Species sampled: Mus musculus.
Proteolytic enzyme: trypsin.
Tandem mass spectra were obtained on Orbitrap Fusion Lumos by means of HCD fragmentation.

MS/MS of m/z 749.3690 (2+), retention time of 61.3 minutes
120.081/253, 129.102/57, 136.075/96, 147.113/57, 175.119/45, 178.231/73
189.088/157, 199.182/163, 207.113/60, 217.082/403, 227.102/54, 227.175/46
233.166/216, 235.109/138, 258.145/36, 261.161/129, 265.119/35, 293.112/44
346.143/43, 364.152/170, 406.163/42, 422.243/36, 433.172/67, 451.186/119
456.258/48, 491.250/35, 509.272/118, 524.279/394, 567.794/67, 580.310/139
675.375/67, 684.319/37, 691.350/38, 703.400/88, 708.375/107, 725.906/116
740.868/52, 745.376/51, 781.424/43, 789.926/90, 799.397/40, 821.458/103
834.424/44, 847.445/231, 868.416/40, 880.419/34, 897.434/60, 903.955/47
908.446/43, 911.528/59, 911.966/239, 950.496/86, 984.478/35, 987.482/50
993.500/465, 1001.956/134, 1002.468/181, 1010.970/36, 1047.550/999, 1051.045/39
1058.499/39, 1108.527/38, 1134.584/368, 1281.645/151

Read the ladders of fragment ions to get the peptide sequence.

The precursor ion (m/z 749.3690, charge 2+) has a neutral mass of 1496.723 Da.

From a start of water plus a proton (19.018), the y ions read from the C-terminal end:
y1 147.113: +128.095 = K
y3 422.243: +275.130 = a gap that could be F + Q, or K + M(+15.99)
y4 509.272: +87.029 = S
y5 580.310: +71.038 = A
y6 708.375: +128.065 = Q
y7 821.458: +113.083 = L/I
y8 950.496: +129.038 = E
y9 1047.550: +97.054 = P
y10 1134.584: +87.034 = S
y11 1281.645: +147.061 = F
Step from the final y ion to the whole peptide (MH+): 216.09 = a gap that could be D + T, or E + S

The b ladder begins at 1.007 (a proton) and is read from the N-terminus:
b2 217.082: +216.075 = a gap that could be D + T, or E + S
b3 364.152: +147.070 = F
b4 451.186: +87.034 = S

Reading, N- to C-terminus: (216.075 Da)FSPELQAS(275.130 Da)K (unresolved stretches are given as masses). Any L could be I.

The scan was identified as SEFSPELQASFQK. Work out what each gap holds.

216.075 = SE (calculated 216.075)
275.130 = FQ (calculated 275.127)
Calculated mass 1496.715 Da; observed 1496.723 Da.

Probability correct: 99%
Peak identities: 120.08 = imm. F | 129.10 = y1-H2O | 147.11 = y1 | 189.09 = a2 | 207.11 = int(FS-CO) | 217.08 = b2 | 227.10 = int(PE) | 235.11 = int(FS) | 258.15 = y2-NH3 | 346.14 = b3-H2O | 364.15 = b3 | 422.24 = y3 | 433.17 = b4-H2O | 451.19 = b4 | 509.27 = y4 | 524.28 = y9++ | 567.79 = y10++ | 580.31 = y5 | 691.35 = y6-NH3 | 708.38 = y6 | 821.46 = y7 | 950.50 = y8 | 1047.55 = y9 | 1134.58 = y10 | 1281.65 = y11